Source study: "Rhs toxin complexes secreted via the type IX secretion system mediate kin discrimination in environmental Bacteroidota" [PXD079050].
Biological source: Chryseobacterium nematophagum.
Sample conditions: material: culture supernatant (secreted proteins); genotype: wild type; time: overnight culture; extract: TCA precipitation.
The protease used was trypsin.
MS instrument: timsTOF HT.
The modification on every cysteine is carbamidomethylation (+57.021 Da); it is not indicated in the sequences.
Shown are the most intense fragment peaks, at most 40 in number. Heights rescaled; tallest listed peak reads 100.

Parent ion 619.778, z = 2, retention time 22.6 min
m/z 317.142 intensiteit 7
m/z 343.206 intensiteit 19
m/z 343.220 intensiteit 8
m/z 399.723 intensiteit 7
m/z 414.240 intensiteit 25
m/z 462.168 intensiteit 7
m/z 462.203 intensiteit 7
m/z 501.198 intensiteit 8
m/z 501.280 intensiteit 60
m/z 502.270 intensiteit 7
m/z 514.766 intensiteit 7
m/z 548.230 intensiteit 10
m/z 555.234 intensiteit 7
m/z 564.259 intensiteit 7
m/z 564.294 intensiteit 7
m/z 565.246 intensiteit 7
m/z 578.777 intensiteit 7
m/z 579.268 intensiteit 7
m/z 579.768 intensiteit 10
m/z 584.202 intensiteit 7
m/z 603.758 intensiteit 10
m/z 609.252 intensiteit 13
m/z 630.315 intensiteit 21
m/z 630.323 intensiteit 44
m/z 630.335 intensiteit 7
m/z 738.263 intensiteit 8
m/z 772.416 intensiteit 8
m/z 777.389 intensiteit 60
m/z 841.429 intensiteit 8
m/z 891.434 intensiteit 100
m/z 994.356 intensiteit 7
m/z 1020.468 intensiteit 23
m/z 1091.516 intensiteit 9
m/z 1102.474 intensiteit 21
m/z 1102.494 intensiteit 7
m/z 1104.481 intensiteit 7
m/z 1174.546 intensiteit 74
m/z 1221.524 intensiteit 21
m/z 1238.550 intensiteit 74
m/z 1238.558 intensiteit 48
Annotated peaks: y3 = 343.206, y4 = 414.240, y5 = 501.280, y6 = 630.323, y7 = 777.389, y8 = 891.434, y9 = 1020.468, y10 = 1091.516, b4 = 462.168, b6 = 738.263, p = 1238.550, AENF internal = 462.203
Putative peptide: M[Oxidation]AENFESAPAR
Est. probability: 99%
Modified residues: oxidation on M1 | Molecular formula: C51H79N15O19S | Calculated mass: 1237.5397 Da | Share of listed intensity explained: 55% | Bonds covered: 8 of 10 | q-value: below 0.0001 | Neutral mass: 1237.541 Da